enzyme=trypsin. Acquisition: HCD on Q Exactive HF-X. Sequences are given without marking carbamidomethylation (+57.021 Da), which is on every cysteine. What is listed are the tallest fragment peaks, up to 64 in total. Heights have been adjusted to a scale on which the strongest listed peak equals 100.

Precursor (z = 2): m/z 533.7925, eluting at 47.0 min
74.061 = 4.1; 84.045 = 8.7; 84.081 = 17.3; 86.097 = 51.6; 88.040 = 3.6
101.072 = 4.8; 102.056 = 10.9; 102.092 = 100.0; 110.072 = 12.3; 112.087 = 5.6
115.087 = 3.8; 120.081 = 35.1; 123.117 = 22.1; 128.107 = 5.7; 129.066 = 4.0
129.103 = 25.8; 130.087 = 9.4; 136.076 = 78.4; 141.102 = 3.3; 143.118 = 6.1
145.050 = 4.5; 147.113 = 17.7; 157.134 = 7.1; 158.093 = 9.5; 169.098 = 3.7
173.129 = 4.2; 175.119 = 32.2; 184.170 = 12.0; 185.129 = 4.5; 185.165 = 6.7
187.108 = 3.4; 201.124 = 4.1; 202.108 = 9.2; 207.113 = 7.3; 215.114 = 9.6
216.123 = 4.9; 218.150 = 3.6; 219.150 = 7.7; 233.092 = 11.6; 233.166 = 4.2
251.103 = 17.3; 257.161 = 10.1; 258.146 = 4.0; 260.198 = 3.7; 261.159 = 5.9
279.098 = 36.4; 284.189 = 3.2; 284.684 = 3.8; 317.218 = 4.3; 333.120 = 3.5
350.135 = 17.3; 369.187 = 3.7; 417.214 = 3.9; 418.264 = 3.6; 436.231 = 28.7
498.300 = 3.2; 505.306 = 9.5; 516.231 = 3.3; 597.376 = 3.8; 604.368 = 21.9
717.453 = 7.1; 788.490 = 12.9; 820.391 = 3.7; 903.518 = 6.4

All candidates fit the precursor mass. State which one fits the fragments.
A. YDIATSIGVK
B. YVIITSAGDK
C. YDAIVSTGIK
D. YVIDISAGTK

C (YDAIVSTGIK). Matched b and y ions stand at 5 for A, 2 for B, 10 for C and 2 for D.

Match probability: 0.99
Explained peaks: 74.061 T immonium; 84.081 K-NH3 immonium; 86.097 L/I immonium; 88.040 D immonium; 129.103 y1-H2O; 130.087 y1-NH3; 136.076 Y immonium; 147.113 y1; 251.103 a2; 260.198 y2; 279.098 b2; 317.218 y3; 350.135 b3; 418.264 y4; 604.368 y6; 717.453 y7; 788.490 y8; 903.518 y9